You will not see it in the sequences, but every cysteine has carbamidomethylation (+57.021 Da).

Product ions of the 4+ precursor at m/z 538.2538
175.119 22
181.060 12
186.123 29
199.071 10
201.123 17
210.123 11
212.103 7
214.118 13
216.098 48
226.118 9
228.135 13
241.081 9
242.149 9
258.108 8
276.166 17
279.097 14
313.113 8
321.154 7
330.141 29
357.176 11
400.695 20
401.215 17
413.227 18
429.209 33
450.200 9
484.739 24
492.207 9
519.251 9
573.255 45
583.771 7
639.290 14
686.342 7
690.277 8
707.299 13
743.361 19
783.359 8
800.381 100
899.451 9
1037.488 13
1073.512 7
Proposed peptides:
- SQNVYDLQESSVGGICHTR (prob. 99%)
PTMs: only the fixed ones | Error: +0.1 ppm | Intensity explained: 82% | Cleavages seen: 13 of 18
Peaks accounted for:
mz,ion
175.12,y(1)
186.12,int. NV-28
199.07,b(2)-17
214.12,int. NV
216.10,b(2)
228.14,int. GGI
242.15,int. LQ
258.11,int. QE
276.17,y(2)
279.10,int. YD
313.11,b(3)-17
330.14,b(3)
357.18,int. DLQ
400.70,y(7)^2+
401.22,a(4)
413.23,y(3)
429.21,b(4)
484.74,y(9)-18^2+
492.21,int. NVYD
573.26,y(4)
686.34,y(5)
690.28,b(6)-17
707.30,b(6)
743.36,y(6)
783.36,y(7)-17
800.38,y(7)
899.45,y(8)
1073.51,y(10)

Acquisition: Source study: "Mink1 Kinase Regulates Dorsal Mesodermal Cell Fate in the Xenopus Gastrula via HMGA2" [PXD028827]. Taxonomy: Xenopus tropicalis. Recorded for this sample: material: whole embryo lysate, soluble fraction; genotype: mink1 crispant; treatment: Cas9 with mink1 sgRNA injection; time: stage 12. Instrument = LTQ Orbitrap Elite.